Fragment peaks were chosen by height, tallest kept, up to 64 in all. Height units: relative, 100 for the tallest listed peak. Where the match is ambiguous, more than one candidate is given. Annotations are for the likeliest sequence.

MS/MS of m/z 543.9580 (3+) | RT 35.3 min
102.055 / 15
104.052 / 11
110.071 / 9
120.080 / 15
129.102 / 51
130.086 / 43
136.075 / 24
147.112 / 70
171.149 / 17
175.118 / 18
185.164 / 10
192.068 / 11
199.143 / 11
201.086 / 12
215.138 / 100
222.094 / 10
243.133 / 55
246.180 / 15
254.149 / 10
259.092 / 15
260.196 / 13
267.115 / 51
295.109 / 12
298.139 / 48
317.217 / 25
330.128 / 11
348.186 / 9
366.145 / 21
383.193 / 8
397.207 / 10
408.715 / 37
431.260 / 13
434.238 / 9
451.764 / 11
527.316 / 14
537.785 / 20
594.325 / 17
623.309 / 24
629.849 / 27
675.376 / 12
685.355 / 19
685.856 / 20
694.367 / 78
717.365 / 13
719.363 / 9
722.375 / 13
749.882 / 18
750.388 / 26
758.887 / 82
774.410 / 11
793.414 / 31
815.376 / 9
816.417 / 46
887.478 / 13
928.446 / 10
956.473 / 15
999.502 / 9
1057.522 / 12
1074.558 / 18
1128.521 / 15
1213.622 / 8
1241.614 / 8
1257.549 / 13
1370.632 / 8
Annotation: y1 at 147.112, y2 at 260.196, y3 at 317.217, y4 at 431.260, y6 at 675.376, y8++ at 451.764, y10 at 1074.558, y10++ at 537.785, y11++ at 594.325, y12++ at 629.849, y13++ at 694.367, y14++ at 758.887, b2 at 243.133, y1-H2O at 129.102, y1-NH3 at 130.086, y13-H2O++ at 685.355, y13-NH3++ at 685.856, y14-H2O++ at 749.882, a2 at 215.138, int EA at 201.086, int EE at 259.092, int EEA at 330.128, immonium E at 102.055, immonium F at 120.080, y14-H2O++ 13C at 750.388
Match: IEEALGDRAPFNGLK
Confidence: very strong
Modifications: none
Formula: C72H116N20O23
Calculated monoisotopic mass: 1628.8522 Da
Precursor mass error: -0.0 ppm
Explained intensity: 56%
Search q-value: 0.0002
Measured neutral mass: 1628.852 Da
Residues whose order the peaks leave open: G6-D7, R8-A9, P10-F11

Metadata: Proteolysis: trypsin. MS instrument: Q Exactive HF.